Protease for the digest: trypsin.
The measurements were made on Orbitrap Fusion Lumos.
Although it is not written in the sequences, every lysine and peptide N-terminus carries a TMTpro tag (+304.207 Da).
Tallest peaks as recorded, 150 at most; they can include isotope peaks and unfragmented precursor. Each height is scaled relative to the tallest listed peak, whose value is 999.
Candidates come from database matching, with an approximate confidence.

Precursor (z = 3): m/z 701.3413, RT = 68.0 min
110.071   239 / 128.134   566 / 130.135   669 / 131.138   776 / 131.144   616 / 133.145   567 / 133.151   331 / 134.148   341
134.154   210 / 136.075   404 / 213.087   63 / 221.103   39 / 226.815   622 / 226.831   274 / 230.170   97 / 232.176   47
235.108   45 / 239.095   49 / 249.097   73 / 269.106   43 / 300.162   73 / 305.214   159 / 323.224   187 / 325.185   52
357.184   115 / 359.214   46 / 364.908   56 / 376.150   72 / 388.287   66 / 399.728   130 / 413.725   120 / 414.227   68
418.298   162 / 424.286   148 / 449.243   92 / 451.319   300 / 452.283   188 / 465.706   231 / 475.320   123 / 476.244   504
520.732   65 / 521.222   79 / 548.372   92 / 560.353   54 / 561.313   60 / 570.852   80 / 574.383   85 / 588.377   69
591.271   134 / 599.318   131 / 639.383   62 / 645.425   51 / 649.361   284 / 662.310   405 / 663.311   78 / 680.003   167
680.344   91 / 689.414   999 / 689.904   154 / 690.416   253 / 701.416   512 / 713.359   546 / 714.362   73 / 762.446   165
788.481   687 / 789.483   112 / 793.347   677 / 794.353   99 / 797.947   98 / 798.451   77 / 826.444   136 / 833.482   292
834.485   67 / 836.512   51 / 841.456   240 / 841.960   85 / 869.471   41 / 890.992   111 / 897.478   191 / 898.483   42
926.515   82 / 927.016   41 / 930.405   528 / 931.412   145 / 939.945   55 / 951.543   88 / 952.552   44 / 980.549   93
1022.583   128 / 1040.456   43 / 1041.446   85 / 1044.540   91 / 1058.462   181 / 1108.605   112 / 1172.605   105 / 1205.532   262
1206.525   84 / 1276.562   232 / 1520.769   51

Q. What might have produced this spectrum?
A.
#1 FM[Oxidation]NLAFQHMADTAER - 99%

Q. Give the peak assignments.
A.
110.071: imm H
128.134: reporter ion
130.135: reporter ion
131.138: reporter ion
131.144: reporter ion
133.145: reporter ion
133.151: reporter ion
134.148: reporter ion
134.154: reporter ion
269.106: int(HM)
305.214: whole tag
357.184: y3-H2O
424.286: a1
452.283: b1
465.706: y8(2+)
476.244: y4
520.732: y9-H2O(2+)
521.222: y9-NH3(2+)
591.271: y5
599.318: b2
649.361: b3-CH4SO
662.310: y6
663.311: y6 isotope
680.003: p-CH4SO(3+)
680.344: p-CH4SO(3+) isotope
713.359: b3
714.362: b3 isotope
762.446: b4-CH4SO
793.347: y7
794.353: y7 isotope
798.451: a4
826.444: b4
833.482: b5-CH4SO
834.485: b5-CH4SO isotope
897.478: b5
898.483: b5 isotope
930.405: y8
931.412: y8 isotope
980.549: b6-CH4SO
1040.456: y9-H2O
1041.446: y9-NH3
1044.540: b6
1058.462: y9
1108.605: b7-CH4SO
1172.605: b7
1205.532: y10
1276.562: y11